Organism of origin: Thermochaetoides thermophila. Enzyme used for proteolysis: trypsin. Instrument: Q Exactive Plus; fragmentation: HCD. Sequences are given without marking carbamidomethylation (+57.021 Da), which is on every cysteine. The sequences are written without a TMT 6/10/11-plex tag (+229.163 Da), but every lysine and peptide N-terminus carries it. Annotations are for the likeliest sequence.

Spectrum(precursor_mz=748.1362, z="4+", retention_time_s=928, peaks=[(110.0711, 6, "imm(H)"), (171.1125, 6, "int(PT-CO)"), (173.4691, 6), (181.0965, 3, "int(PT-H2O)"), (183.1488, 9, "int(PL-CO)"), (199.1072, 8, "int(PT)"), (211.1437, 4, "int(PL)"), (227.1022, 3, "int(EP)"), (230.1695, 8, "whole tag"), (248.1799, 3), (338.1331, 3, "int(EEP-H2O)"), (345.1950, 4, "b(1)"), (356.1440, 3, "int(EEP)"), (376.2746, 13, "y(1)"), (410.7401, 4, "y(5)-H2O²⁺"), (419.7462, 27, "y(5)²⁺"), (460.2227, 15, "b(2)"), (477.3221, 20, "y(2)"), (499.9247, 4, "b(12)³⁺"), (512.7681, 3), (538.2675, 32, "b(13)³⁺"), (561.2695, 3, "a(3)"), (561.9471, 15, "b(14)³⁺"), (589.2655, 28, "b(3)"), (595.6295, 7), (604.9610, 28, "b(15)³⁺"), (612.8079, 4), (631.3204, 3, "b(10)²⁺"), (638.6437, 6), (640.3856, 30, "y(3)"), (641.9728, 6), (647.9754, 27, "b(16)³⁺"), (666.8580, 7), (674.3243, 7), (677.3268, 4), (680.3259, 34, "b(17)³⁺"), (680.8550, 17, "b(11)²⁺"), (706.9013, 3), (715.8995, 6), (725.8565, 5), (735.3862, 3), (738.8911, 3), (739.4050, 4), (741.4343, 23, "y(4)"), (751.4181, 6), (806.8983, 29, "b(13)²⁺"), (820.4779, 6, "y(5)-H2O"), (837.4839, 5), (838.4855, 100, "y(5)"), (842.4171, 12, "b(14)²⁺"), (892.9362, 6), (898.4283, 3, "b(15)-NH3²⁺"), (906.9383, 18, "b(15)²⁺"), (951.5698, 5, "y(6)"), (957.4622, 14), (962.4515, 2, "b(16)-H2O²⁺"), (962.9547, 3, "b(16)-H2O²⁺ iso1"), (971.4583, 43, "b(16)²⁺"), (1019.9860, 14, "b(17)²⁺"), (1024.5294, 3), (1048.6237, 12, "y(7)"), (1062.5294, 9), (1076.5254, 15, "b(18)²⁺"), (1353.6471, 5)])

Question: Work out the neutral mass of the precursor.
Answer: It is 2988.516 Da, since (m/z − 1.00728) × 4 gives that value.

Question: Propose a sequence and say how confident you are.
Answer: DDEPPPRPAGVHDAEEPLPTYTK (prob. 0.99)

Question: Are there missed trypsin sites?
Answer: Missed sites: 0.

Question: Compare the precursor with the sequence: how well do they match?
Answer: The expected m/z is 748.1381, making the error -2.6 ppm.

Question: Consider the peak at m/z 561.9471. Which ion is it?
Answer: The ion at m/z 561.9471 is b(14)³⁺, corresponding to the first 14 residues (DDEPPPRPAGVHDA), charge 3+.

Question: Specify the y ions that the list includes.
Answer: y1, y2, y3, y4, y5, y6 and y7.